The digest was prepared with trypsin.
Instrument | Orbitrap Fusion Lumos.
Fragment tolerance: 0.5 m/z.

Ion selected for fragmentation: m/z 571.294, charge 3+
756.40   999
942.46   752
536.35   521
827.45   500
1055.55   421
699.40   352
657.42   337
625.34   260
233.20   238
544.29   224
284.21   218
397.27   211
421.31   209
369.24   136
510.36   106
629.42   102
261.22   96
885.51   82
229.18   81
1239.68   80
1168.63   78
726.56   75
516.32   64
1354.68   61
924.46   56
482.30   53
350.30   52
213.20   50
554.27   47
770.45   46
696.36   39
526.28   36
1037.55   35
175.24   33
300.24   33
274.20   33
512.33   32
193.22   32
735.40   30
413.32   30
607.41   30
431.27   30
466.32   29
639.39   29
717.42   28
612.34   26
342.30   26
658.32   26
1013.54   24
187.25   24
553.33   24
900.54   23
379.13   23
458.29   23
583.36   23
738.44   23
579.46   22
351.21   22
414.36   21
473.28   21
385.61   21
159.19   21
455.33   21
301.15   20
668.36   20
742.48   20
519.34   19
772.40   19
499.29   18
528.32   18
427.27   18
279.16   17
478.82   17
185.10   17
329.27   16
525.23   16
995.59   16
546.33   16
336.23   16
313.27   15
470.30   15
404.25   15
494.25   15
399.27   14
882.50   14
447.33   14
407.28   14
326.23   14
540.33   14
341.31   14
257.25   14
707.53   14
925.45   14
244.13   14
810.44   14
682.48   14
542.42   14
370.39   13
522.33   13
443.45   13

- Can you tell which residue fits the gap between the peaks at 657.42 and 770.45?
  With a residue mass of 113.08, leucine or isoleucine (L/I) matches the gap of 113.03.

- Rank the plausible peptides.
  FLPDAILDAGYDFVR - 0.99

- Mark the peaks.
  175.24 -> y1+, 274.20 -> y2+, 421.31 -> y3+, 536.35 -> y4+, 699.40 -> y5+, 350.30 -> y5++, 756.40 -> y6+, 827.45 -> y7+, 942.46 -> y8+, 1055.55 -> y9+, 1168.63 -> y10+, 1239.68 -> y11+, 1354.68 -> y12+, 726.56 -> y13++, 261.22 -> b2+, 473.28 -> b4+, 544.29 -> b5+, 657.42 -> b6+, 770.45 -> b7+, 885.51 -> b8+, 1013.54 -> b10+, 738.44 -> y6-H2O+, 924.46 -> y8-H2O+, 1037.55 -> y9-H2O+, 717.42 -> y13-H2O++, 455.33 -> b4-H2O+, 526.28 -> b5-H2O+, 639.39 -> b6-H2O+, 233.20 -> a2+, 516.32 -> a5+, 629.42 -> a6+, 658.32 -> b6+ 13C, 925.45 -> y8-H2O+ 13C

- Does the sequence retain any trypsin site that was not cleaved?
  No site was missed.

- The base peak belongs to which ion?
  Identity of m/z 756.40: y6+ - the last 6 residues (GYDFVR), charge 1+.

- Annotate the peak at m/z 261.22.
  m/z 261.22: b2+, the first 2 residues (FL), charge 1+.